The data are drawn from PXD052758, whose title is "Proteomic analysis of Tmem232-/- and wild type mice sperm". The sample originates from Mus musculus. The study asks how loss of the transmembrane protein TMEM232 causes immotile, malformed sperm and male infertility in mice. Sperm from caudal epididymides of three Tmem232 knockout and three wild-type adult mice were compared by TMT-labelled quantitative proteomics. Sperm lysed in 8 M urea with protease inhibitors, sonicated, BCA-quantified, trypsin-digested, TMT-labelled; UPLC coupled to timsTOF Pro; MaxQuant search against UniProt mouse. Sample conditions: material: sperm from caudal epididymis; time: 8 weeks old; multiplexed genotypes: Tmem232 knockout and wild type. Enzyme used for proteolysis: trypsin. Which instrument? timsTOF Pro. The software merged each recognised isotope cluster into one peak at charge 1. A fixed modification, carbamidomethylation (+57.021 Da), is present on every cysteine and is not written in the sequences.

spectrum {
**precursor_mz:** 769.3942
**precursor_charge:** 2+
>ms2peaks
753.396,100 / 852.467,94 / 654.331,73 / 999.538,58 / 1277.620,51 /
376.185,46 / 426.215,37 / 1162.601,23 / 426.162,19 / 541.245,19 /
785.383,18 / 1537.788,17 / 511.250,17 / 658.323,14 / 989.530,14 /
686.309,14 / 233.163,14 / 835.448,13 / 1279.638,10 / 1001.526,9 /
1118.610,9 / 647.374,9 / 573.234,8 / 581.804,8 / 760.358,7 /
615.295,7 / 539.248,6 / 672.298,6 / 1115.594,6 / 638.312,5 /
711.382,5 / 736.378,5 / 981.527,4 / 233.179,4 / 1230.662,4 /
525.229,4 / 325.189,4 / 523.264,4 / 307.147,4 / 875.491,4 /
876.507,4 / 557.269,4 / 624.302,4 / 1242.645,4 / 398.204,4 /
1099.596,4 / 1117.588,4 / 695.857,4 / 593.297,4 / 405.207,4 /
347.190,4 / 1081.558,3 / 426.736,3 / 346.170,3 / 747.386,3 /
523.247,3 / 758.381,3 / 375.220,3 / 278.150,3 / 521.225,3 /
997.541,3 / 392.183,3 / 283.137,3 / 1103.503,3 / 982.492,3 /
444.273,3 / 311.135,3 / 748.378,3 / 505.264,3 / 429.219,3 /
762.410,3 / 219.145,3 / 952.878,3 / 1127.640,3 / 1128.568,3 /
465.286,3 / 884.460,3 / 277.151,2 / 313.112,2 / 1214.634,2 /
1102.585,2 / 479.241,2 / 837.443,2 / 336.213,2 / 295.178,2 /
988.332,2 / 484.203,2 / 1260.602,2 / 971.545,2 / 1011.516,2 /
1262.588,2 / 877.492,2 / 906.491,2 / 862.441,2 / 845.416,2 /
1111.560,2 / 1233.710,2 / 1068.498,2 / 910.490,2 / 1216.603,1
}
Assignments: 233.163 = a2, 376.185 = b3, 392.183 = internal IDY, 426.162 = internal DYF, 426.215 = y3, 426.736 = y7^2, 511.250 = a4, 525.229 = internal DYFV, 539.248 = b4, 541.245 = y4, 581.804 = y9^2, 654.331 = y5, 658.323 = a5, 686.309 = b5, 695.857 = y11^2, 736.378 = y6-NH3, 753.396 = y6, 785.383 = b6, 835.448 = y7-NH3, 852.467 = y7, 884.460 = b7, 981.527 = y8-H2O, 982.492 = y8-NH3, 997.541 = b8, 999.538 = y8, 1162.601 = y9, 1260.602 = y10-NH3, 1277.620 = y10
Interpretation: FIDYFVVIDHNR (prob. 0.99)
Mods: none | Elemental formula: C73H104N18O19 | Mass error: +0.9 ppm | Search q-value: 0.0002 | Protein match: A disintegrin and metallopeptidase domain 34 (Adam34, A2RSG8) | Location: 208-219 | Species: Mus musculus | Residues whose order the peaks leave open: H10-R12